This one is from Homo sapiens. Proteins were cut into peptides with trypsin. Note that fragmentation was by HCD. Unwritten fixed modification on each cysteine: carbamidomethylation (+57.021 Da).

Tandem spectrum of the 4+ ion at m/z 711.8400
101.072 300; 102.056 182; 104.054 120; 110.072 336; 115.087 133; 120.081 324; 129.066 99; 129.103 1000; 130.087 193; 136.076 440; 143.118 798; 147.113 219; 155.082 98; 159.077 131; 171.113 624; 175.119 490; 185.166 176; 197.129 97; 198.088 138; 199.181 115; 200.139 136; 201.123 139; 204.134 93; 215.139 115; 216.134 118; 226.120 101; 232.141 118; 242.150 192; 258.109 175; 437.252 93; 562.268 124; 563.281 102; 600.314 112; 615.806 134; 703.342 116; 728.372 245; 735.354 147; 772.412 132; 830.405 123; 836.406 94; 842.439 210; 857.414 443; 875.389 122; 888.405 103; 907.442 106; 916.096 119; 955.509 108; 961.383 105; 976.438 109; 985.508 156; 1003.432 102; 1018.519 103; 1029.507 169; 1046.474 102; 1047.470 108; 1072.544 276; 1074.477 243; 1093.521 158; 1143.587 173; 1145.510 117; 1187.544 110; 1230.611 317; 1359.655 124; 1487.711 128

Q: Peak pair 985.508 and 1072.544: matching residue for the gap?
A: The interval measures 87.036 and matches serine (S), residue mass 87.032.

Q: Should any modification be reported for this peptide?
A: No, none to report.

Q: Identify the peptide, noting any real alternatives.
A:
1. VAADGESREESLIQESASKEQYYVR, probability 0.90

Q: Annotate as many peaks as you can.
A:
- imm. Q, 101.072
- imm. E, 102.056
- imm. Y, 136.076
- a2, 143.118
- int SA, 159.077
- b2, 171.113
- y1, 175.119
- int SL, 201.123
- int SK, 216.134
- b3, 242.150
- int QE, 258.109
- y3, 437.252
- y4, 600.314
- y10(2+), 615.806
- y5, 728.372
- y12-H2O(2+), 735.354
- y6, 857.414
- y7, 985.508
- y8, 1072.544
- y9, 1143.587
- y10, 1230.611
- y11, 1359.655
- y12, 1487.711

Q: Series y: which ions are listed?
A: y1, y3, y4, y5, y6, y7, y8, y9, y10, y11 and y12.